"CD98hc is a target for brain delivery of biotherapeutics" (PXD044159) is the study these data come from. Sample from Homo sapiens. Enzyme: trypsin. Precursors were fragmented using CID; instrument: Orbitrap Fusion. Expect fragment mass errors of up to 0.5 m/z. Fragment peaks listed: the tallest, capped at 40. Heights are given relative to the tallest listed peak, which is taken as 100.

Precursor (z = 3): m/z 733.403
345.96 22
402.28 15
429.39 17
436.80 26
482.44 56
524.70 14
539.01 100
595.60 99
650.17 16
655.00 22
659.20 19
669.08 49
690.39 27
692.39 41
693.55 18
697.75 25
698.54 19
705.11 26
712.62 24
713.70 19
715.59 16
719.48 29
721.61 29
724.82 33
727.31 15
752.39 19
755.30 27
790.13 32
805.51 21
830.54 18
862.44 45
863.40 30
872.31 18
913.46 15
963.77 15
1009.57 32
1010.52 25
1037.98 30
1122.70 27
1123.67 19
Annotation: 345.96 [b4^2 or y6^2], 402.28 [y3], 482.44 [b6^2], 539.01 [b7^2], 595.60 [b8^2], 669.08 [b9^2], 690.39 [y6 or b4], 697.75 [b10^2], 755.30 [b11^2 or y13^2], 805.51 [y7], 862.44 [y8], 863.40 [y8+i], 872.31 [y15^2], 1009.57 [y9], 1010.52 [y9+i], 1122.70 [y10], 1123.67 [y10+i]
Likeliest peptide: (tmt)-LIPHLC(cam)ILFGDSNSQVR
Certainty: confident
Modifications: a TMT 6/10/11-plex tag on the N-terminus and carbamidomethylation on C6
Theoretical neutral mass: 2197.1880 Da
Intensity explained: 55%
Backbone bonds with an ion: 7 of 16
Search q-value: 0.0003
Species: Homo sapiens
Residues the ladder does not order: L1-I2, P3-C6, D11-S14, Q15-R17